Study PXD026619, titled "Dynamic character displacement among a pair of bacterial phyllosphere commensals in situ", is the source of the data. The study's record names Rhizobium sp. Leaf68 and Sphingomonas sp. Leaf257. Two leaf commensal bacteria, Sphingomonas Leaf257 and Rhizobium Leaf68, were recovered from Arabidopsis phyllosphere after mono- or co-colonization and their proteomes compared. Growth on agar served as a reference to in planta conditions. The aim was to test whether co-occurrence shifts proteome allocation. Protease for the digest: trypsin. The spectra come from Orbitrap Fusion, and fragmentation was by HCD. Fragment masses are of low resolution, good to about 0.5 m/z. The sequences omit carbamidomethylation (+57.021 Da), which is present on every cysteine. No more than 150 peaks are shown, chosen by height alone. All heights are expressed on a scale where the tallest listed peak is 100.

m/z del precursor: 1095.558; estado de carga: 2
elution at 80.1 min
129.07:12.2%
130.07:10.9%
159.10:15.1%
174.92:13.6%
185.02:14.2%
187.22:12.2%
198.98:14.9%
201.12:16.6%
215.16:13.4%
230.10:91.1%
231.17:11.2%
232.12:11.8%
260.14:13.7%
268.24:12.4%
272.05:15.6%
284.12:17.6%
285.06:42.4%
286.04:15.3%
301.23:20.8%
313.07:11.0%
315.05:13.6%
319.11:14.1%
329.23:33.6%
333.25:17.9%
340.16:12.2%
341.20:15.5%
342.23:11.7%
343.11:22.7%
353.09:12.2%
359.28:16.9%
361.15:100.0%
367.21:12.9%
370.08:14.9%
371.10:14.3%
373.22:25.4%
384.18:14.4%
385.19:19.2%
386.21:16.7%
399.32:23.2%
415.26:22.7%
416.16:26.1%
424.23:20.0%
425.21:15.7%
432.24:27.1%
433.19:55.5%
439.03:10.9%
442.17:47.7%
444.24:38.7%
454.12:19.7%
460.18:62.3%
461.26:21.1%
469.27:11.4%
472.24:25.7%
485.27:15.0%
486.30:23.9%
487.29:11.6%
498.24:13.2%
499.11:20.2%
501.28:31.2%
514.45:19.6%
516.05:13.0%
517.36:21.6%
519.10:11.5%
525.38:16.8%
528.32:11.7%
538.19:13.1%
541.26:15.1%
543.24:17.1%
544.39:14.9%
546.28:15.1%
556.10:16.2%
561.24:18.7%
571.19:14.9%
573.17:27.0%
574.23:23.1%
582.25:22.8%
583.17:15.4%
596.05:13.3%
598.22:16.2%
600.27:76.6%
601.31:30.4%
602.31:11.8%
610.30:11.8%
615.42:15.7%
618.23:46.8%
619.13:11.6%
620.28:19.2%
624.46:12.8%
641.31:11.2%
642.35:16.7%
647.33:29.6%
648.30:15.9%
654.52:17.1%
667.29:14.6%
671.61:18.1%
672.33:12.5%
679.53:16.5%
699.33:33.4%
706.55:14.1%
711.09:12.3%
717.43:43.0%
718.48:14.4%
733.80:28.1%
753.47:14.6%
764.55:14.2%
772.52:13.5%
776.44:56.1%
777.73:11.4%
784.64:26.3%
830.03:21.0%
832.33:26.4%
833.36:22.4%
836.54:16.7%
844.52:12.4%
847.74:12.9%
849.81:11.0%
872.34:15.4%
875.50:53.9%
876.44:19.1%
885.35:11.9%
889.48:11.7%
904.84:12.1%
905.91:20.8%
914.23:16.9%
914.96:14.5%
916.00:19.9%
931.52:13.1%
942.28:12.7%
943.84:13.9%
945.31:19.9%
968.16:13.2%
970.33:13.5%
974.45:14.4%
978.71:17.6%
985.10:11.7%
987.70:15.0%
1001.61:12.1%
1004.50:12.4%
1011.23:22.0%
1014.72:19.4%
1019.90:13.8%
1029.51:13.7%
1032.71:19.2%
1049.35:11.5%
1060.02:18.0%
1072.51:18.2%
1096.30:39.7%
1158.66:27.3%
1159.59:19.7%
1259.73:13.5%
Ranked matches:
1) TGAMVTGVDVTPSVVETINSGR	99%
PTMs: none; Chemical formula: C91H156N26O34S; Matched intensity: 36%; Backbone bonds with an ion: 18 of 21; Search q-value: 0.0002; Observed mass: 2189.101 Da; Order not fixed by the main ion series: T1-G2, P12-S13, G21-R22
Explained peaks: 159.10 = b2; 230.10 = b3; 232.12 = y2; 319.11 = y3; 343.11 = b4-H2O; 361.15 = b4; 416.16 = y4-NH3; 432.24 = a5; 433.19 = y4; 442.17 = b5-H2O; 460.18 = b5; 461.26 = b5+i; 528.32 = y5-H2O; 543.24 = b6-H2O; 546.28 = y5; 561.24 = b6; 600.27 = b7-H2O; 601.31 = b7-H2O+i; 618.23 = b7; 619.13 = b7+i; 647.33 = y6; 648.30 = y6+i; 699.33 = b8-H2O; 717.43 = b8; 718.48 = b8+i; 776.44 = y7; 832.33 = b9; 875.50 = y8; 876.44 = y8+i; 931.52 = b10; 974.45 = y9; 1158.66 = y11; 1159.59 = y11+i; 1259.73 = y12